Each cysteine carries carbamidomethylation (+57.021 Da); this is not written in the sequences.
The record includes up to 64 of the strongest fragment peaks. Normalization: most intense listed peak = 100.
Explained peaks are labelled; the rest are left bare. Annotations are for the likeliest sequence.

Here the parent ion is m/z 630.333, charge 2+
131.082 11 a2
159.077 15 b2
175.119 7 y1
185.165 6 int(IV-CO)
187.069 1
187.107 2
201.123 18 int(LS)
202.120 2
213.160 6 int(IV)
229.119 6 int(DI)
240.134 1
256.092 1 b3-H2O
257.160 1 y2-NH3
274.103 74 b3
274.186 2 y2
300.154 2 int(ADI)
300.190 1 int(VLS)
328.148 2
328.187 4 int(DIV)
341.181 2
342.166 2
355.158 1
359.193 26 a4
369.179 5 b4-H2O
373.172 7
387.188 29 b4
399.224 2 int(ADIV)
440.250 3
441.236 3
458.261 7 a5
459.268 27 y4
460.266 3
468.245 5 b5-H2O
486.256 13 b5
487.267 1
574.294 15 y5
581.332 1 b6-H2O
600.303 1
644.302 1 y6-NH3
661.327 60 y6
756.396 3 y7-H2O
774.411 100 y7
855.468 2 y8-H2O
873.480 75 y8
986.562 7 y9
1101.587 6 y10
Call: SADIVLSDANVR
Certainty: very strong, 99%
Chemical formula: C52H90N16O20
Calculated monoisotopic mass: 1258.6517 Da
Intensity explained: 94%
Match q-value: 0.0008
Measured neutral mass: 1258.651 Da
Order not fixed by the main ion series: S1-A2, A9-N10

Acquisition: Proteolysis: trypsin. The data come from Q Exactive HF.